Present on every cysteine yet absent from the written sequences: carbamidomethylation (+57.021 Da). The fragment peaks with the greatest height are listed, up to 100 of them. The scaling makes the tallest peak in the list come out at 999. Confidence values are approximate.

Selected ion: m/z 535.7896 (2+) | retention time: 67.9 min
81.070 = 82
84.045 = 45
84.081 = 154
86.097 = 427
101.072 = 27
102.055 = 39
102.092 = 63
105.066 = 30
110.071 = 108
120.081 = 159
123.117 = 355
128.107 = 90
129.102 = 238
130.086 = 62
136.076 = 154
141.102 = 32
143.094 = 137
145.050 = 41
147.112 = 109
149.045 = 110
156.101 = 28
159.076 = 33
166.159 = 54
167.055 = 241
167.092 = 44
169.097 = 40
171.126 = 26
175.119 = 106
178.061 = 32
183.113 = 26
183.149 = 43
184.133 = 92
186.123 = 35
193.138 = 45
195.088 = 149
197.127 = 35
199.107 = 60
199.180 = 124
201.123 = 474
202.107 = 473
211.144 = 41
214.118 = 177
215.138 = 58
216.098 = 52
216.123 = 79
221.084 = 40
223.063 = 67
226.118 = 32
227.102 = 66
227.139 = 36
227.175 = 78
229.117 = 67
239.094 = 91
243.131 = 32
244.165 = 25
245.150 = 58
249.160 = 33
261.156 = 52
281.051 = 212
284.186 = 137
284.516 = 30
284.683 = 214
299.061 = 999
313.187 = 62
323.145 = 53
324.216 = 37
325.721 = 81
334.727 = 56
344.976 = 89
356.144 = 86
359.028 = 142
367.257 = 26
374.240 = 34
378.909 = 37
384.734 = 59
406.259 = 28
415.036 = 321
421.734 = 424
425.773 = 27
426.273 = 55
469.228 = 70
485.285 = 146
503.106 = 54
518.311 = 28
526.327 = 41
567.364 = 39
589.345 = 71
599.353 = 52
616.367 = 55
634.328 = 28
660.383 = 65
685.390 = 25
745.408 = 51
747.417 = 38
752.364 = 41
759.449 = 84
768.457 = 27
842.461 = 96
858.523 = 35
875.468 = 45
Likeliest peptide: DIPEEILNK [99%]
Monoisotopic mass: 1069.5655 Da
Intensity explained: 24%
Cleavages seen: 7 of 8
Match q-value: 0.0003
From protein: Sulfotransferase 1 family member D1 (Sult1d1, Q3UZZ6)
Location: 214-222
Observed mass: 1069.565 Da
Residues the ladder does not order: D1-I2
Interpreted peaks: 84.045 (immonium E-H2O); 84.081 (immonium K-NH3); 86.097 (immonium L/I); 102.055 (immonium E); 129.102 (y1-H2O); 130.086 (y1-NH3); 147.112 (y1); 201.123 (a2); 229.117 (b2); 244.165 (y4++); 261.156 (y2); 374.240 (y3); 421.734 (y7++); 616.367 (y5); 745.408 (y6); 842.461 (y7)

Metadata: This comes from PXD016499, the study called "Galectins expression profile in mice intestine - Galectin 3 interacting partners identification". The sample was taken from Mus musculus. Recorded for this sample: strain: C57BL/6; material: jejunum enterocytes. Proteolytic enzyme: trypsin. Fragmentation technique: HCD.